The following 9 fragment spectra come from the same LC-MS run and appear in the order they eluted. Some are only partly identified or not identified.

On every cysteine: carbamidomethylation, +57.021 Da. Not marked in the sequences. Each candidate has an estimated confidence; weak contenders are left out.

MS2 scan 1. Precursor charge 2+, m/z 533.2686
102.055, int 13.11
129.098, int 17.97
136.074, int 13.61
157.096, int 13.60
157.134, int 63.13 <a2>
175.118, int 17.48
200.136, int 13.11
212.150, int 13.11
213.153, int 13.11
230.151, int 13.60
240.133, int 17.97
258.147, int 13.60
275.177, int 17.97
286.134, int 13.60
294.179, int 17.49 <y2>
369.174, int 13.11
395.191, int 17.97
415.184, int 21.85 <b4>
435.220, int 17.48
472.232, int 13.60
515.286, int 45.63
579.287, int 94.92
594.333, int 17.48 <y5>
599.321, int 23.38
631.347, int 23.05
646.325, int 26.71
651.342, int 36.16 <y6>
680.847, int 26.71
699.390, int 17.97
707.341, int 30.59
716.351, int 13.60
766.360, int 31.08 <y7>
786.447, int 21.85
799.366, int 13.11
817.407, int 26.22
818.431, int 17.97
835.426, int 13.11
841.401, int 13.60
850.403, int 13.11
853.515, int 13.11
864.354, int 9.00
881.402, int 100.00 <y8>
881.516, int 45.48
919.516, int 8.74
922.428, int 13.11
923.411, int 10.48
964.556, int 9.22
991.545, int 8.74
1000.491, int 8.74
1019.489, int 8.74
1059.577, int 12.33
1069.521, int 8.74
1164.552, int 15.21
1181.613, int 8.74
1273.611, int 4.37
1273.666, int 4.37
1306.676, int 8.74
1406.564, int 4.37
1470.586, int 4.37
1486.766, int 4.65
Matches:
1. AIDDGVNSFK, possible

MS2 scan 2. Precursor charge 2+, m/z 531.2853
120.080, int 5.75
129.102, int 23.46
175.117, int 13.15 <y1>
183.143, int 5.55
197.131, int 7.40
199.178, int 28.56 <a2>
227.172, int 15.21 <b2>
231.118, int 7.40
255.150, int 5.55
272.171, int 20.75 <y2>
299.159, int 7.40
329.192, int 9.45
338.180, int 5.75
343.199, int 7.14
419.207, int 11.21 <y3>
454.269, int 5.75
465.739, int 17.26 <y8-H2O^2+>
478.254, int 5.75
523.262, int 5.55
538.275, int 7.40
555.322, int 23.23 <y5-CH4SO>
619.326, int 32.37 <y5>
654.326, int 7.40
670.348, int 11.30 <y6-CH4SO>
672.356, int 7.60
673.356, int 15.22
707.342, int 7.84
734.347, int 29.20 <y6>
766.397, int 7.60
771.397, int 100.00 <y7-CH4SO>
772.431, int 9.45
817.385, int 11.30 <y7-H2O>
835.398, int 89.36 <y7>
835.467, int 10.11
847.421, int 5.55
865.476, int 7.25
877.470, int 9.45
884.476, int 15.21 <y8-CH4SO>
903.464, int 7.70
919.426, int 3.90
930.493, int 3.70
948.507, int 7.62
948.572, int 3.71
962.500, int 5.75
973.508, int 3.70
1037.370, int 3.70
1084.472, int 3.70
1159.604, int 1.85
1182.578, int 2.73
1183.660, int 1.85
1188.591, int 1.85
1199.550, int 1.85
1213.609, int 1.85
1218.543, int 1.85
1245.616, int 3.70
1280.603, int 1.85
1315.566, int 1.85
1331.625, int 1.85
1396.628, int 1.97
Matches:
1. LLTDTVM(ox)PR, probable

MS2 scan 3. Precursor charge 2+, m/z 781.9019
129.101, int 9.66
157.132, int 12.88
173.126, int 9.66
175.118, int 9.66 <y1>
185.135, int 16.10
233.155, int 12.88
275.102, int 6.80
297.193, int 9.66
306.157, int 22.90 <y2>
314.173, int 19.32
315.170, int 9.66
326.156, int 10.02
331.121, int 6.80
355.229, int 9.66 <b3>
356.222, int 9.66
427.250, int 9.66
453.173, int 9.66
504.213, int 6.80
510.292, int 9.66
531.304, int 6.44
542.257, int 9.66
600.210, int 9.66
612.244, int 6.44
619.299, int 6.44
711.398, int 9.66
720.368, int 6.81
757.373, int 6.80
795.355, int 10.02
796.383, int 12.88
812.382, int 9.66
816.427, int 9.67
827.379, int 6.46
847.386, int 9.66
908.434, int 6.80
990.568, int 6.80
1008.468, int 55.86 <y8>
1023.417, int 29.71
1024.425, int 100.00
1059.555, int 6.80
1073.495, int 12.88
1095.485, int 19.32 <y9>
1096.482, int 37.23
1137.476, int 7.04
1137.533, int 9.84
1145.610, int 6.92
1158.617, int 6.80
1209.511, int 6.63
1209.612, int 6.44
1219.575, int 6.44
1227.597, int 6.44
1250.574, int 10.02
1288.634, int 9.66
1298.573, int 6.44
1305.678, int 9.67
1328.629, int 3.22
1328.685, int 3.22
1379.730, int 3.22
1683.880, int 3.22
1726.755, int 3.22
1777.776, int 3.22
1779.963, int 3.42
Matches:
1. LLQLSPQYQADMR, possible

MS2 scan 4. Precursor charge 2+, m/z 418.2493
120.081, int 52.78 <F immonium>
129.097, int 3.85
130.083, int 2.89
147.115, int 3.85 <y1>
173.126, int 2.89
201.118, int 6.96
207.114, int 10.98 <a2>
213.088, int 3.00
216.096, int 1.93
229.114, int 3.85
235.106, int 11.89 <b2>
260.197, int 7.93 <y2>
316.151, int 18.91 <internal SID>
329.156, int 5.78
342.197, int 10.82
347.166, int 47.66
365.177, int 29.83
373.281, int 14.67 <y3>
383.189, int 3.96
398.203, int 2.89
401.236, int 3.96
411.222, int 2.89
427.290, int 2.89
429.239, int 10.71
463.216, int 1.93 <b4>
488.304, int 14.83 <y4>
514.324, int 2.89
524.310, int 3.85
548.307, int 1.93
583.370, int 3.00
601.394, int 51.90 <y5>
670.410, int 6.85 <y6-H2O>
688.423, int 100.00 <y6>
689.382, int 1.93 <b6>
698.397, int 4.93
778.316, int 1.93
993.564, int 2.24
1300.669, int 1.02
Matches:
1. FSIDLLK, probable

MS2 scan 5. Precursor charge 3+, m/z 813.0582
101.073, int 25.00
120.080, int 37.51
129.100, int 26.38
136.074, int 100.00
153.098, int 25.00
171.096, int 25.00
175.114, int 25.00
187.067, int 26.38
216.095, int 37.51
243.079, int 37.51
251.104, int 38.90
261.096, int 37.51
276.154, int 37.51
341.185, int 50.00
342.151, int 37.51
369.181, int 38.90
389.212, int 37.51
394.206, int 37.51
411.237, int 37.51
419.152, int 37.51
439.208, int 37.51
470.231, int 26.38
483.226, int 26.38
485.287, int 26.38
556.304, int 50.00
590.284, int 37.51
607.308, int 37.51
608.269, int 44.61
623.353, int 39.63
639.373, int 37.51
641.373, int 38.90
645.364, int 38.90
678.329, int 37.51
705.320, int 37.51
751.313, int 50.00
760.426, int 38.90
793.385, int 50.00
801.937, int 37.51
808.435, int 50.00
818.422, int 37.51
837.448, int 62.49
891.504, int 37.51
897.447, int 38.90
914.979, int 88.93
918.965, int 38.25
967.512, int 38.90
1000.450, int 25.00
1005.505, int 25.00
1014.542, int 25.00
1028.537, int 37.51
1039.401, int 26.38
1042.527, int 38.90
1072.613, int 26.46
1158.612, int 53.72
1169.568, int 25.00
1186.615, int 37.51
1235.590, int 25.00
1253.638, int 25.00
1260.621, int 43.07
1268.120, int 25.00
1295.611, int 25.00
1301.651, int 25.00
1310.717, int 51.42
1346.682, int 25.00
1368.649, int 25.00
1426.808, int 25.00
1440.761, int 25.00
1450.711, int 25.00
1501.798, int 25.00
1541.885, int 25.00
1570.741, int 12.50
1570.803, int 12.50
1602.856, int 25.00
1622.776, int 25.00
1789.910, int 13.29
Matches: none found

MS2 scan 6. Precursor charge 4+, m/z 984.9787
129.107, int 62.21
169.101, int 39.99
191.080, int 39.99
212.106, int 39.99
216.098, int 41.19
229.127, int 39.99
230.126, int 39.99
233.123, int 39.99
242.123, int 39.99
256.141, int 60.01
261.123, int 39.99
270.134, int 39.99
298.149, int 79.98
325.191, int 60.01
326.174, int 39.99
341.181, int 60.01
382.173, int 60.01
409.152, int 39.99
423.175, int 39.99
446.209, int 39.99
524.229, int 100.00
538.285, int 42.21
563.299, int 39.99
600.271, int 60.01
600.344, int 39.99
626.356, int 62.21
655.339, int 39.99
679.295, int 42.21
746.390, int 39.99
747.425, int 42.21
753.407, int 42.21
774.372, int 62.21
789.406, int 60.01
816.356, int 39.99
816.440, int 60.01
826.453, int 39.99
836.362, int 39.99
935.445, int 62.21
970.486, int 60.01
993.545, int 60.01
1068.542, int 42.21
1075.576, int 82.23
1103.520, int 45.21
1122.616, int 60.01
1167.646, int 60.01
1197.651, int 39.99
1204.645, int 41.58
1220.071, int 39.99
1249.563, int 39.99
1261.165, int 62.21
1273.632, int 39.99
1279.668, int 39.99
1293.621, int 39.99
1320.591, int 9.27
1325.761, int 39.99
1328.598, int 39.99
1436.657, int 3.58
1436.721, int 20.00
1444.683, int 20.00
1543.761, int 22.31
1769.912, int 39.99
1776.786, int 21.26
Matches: none found

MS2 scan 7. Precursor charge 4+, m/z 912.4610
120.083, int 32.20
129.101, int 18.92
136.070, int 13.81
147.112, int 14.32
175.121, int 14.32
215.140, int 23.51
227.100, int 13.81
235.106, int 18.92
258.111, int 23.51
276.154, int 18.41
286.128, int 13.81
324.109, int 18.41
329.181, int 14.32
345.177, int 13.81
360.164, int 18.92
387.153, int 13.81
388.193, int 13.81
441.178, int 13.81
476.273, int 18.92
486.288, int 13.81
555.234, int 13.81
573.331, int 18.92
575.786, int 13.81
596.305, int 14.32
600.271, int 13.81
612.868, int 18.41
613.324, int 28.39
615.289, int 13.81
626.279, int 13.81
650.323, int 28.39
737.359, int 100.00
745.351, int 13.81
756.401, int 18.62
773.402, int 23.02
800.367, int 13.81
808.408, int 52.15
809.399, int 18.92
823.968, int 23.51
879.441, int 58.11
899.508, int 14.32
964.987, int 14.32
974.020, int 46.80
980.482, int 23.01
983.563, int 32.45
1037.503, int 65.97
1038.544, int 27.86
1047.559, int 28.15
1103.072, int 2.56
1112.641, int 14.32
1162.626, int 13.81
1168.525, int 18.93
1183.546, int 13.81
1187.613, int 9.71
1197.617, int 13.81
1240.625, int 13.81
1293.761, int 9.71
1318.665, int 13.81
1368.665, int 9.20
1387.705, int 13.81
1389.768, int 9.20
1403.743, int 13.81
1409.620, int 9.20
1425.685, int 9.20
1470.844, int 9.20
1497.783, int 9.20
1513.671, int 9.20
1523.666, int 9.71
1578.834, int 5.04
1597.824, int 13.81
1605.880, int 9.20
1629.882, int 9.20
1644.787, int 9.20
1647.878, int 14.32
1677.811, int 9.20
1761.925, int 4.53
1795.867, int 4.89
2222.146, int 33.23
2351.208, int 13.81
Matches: unknown

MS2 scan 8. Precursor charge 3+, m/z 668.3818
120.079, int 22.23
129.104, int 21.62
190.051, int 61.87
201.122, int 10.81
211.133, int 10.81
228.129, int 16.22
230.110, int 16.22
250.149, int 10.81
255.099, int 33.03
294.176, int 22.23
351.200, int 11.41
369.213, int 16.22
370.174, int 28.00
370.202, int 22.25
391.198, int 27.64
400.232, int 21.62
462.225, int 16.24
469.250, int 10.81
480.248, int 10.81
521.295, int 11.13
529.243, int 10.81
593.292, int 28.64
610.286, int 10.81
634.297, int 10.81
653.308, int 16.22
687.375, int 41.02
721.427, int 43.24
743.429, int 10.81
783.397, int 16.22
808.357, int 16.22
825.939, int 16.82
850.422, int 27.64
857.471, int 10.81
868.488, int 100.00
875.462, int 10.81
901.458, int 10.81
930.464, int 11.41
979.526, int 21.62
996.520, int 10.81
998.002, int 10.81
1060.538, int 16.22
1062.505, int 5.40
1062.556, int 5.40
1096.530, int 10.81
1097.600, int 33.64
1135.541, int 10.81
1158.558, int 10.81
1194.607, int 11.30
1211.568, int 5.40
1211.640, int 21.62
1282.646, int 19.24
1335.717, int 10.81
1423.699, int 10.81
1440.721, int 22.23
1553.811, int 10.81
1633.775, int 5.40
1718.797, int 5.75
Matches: unidentified

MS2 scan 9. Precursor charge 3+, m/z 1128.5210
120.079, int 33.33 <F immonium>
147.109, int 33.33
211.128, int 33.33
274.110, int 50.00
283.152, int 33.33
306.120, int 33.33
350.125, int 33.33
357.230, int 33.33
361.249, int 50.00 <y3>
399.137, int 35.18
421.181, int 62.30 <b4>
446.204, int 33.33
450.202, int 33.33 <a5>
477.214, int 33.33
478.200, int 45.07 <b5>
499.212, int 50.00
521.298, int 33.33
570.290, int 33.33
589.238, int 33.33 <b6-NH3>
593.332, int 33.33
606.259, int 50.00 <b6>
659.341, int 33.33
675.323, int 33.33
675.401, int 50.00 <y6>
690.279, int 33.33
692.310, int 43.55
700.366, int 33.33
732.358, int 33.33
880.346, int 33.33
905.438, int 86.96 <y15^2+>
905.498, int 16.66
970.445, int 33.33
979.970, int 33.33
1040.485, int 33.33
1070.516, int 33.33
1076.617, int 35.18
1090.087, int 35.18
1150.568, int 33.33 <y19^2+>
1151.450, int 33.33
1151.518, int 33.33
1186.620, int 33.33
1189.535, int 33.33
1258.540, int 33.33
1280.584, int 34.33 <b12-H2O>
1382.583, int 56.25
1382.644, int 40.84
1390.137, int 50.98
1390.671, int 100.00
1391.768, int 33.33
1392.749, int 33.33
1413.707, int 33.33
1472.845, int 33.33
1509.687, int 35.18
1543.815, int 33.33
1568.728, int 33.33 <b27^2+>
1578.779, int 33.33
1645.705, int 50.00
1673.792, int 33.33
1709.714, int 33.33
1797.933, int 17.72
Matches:
1. FSDAGQPM(ox)SFTLEFHFEPNDFFTNTVLTK, probable

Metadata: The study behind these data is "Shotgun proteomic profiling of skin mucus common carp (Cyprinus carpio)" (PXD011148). The sample was prepared from Cyprinus carpio. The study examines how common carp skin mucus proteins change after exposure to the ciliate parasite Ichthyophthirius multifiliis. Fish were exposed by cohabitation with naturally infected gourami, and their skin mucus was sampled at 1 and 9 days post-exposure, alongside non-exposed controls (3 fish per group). Sample conditions: material: skin mucus; treatment: Ichthyophthirius multifiliis exposure by cohabitation; time: 9 days post-exposure; group: exposed 9 days. Enzyme used for proteolysis: trypsin. Measurements were performed with TripleTOF 5600 as the instrument.